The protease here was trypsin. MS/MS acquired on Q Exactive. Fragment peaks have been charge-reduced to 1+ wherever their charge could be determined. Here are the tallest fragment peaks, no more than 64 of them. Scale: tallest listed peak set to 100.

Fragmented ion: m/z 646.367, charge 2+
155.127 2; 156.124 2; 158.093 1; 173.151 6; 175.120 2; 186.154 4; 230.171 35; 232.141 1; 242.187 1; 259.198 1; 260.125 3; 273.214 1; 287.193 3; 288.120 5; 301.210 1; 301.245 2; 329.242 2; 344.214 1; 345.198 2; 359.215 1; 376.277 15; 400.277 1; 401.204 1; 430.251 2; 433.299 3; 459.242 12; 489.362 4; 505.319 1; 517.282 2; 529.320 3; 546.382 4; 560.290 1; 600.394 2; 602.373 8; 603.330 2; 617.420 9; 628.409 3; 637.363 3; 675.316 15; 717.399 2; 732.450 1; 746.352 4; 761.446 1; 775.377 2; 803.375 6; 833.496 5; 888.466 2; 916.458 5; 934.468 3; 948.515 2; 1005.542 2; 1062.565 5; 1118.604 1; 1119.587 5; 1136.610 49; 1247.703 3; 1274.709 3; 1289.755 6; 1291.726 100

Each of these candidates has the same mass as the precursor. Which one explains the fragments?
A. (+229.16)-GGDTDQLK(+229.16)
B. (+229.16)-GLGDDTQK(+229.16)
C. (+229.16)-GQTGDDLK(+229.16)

Selected: A, (+229.16)-GGDTDQLK(+229.16). Match counts for b and y ions: 14 for A, 5 for B and 6 for C.

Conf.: 99%
Fragment ions: 1291.726 -> prec, 230.171 -> tag ion, 376.277 -> y1, 675.316 -> b5, 459.242 -> b3, 617.420 -> y3, 803.375 -> b6, 833.496 -> y5, 916.458 -> b7, 489.362 -> y2, 637.363 -> prec-H2O 2+, 287.193 -> b1, 1005.542 -> y7, 600.394 -> y3-NH3, 948.515 -> y6, 888.466 -> a7, 775.377 -> a6, 344.214 -> b2, 259.198 -> a1, 732.450 -> y4, 560.290 -> b4